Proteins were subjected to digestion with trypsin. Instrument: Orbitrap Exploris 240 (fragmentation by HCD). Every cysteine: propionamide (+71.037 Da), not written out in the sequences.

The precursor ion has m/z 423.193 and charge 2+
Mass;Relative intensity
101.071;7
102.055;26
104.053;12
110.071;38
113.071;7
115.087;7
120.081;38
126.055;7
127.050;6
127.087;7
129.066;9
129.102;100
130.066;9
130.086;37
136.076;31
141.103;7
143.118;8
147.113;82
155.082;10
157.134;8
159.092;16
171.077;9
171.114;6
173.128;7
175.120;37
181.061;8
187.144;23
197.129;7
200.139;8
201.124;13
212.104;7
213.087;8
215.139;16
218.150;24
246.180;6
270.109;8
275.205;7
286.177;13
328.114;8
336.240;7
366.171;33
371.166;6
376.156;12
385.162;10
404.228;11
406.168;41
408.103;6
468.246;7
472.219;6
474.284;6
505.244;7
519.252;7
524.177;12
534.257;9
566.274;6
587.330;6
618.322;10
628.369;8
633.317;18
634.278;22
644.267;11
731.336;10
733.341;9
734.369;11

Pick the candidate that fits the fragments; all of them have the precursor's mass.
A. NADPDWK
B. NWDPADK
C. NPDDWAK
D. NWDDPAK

Choice C (NPDDWAK). How many b and y ions match? 3 for A, 3 for B, 8 for C and 4 for D.

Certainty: confident
Marked peaks: 129.102 y1-H2O | 130.086 y1-NH3 | 147.113 y1 | 159.092 W immonium | 200.139 y2-H2O | 201.124 y2-NH3 | 212.104 b2 | 218.150 y2 | 328.114 int. PDD | 366.171 y6++ | 404.228 y3 | 519.252 y4 | 634.278 y5 | 731.336 y6